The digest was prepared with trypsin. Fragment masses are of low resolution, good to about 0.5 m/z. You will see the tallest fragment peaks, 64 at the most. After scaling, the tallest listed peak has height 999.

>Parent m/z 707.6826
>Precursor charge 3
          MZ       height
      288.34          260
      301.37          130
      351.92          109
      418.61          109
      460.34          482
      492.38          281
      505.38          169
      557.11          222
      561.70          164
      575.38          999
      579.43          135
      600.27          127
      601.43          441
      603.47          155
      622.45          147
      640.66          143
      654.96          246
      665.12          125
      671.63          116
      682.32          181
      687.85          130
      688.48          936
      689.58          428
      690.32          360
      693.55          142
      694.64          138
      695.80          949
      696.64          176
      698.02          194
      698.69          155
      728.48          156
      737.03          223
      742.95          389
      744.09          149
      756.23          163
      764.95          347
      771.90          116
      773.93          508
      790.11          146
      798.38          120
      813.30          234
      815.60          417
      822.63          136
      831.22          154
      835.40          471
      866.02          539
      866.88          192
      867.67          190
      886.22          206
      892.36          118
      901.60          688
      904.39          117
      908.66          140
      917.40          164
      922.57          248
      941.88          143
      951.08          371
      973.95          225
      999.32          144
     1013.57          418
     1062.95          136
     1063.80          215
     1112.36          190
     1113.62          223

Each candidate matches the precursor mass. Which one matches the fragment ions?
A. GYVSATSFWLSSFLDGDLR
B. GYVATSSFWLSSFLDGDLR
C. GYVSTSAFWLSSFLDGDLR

Candidate B. In terms of matched b and y ions, the counts are 19 for A, 21 for B and 16 for C.

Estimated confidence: 0.99
Assigned peaks:
- 288.34: y2 +LR
- 460.34: y4 +GD
- 575.38: y5 +D
- 688.48: y6 +L
- 835.40: y7 +F
- 922.57: y8 +S
- 505.38: y9^2+ +S
- 654.96: y11^2+ +WL
- 728.48: y12^2+ +F
- 771.90: y13^2+ +S
- 815.60: y14^2+ +S
- 866.02: y15^2+ +T
- 901.60: y16^2+ +A
- 951.08: y17^2+ +V
- 492.38: b5
- 579.43: b6 +S
- 557.11: b10^2+
- 773.93: b14^2+
- 764.95: b14-18^2+
- 822.63: b15-18^2+
- 908.66: b17-18^2+
- 689.58: y6 isotope